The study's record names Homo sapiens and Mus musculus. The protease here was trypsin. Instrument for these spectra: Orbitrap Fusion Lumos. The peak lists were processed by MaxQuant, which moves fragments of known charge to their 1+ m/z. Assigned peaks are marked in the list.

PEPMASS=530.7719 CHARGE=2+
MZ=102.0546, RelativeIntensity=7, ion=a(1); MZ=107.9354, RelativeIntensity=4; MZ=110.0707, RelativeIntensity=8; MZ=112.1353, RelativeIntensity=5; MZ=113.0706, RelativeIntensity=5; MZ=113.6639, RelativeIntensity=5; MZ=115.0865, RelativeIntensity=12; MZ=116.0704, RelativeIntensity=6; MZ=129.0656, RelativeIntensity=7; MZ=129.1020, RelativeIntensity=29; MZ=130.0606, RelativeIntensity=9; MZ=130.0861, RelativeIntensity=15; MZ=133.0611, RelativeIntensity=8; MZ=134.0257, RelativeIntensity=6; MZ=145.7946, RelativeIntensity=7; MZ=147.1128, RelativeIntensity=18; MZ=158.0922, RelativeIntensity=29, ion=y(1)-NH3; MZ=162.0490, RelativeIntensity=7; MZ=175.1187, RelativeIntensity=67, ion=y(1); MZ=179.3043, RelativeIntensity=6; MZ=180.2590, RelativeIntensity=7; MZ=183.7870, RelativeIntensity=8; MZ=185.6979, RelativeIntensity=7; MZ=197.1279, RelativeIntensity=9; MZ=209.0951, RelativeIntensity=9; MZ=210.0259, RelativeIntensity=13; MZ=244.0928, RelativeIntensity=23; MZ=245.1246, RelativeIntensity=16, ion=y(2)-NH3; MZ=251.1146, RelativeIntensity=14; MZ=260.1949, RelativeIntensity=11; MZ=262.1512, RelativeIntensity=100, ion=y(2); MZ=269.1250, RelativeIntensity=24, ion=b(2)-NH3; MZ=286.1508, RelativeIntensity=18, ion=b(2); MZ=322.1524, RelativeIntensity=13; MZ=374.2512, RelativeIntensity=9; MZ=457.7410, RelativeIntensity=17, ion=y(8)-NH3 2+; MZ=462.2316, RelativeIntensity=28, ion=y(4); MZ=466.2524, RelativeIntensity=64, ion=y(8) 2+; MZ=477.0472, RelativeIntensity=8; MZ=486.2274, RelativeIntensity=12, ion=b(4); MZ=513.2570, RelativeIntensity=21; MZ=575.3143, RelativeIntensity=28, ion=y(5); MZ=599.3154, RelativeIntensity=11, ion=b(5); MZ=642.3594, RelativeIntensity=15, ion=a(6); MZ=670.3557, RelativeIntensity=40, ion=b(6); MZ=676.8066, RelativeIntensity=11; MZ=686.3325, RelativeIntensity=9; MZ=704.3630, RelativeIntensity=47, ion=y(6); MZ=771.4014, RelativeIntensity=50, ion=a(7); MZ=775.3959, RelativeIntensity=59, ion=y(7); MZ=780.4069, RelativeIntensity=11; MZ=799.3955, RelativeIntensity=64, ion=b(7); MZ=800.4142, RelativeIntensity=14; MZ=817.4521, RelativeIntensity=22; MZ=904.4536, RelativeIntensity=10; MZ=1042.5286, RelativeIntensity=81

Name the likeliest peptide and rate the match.
ERAELAESR
Posterior probability: 0.99
Competing matches: none close

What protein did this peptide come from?
Tropomyosin 3, related sequence 7 (Tpm3-rs7, D3Z2H9, Mus musculus), residues 145 to 153; number of other genes with the same peptide: 2.